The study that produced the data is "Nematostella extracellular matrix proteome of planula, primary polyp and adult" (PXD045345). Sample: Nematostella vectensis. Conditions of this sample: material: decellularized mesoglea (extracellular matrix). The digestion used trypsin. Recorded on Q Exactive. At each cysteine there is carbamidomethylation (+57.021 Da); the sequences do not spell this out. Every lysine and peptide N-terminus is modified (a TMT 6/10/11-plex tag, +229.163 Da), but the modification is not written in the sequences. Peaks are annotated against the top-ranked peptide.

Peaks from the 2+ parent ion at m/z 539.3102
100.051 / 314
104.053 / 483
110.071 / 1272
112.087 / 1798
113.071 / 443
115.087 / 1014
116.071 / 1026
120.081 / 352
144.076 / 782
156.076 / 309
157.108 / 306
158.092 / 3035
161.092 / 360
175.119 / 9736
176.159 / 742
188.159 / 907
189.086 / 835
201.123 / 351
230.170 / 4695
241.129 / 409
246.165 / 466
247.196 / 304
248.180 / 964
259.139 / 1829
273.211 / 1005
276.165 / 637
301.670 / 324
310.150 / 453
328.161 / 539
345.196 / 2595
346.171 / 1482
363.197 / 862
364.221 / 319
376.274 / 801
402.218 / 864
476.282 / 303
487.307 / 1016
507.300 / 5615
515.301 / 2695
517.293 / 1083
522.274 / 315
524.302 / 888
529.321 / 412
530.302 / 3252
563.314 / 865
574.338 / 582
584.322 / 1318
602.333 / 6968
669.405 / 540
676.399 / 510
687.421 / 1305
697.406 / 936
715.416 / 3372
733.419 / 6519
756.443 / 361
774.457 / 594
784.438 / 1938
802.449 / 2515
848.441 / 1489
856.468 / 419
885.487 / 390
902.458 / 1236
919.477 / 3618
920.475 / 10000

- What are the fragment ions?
  y1 +R 175.119, y2 +T 276.165, y3 +S 363.197, y4 +I 476.282, y5 +S 563.314, y6 +L 676.399, y7 +G 733.419, b1 +D 345.196, b2 +G 402.218, b3 +L 515.301, b4 +S 602.333, b5 +I 715.416, b6 +S 802.449, y1-H2O 157.108, y1-NH3 158.092, y2-NH3 259.139, y3-NH3 346.171, b4-H2O 584.322, b5-H2O 697.406, b6-H2O 784.438, b7-H2O 885.487, a3 487.307, a4 574.338, a5 687.421, a6 774.457, p-H2O²⁺ 530.302, int(ST-CO) 161.092, int(ST) 189.086, int(LS) 201.123, immonium R-NH3 112.087, cleaved tag 230.170

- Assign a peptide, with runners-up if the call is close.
  DGLSISTR, near certain, 99%

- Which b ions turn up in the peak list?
  b1, b2, b3, b4, b5 and b6.

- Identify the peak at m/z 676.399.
  Peak m/z 676.399 -> y6: the last 6 residues (LSISTR), charge 1+.

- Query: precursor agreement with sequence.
  The calculated m/z comes out at 539.3087, for an error of +2.8 ppm.

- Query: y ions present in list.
  y1, y2, y3, y4, y5, y6 and y7.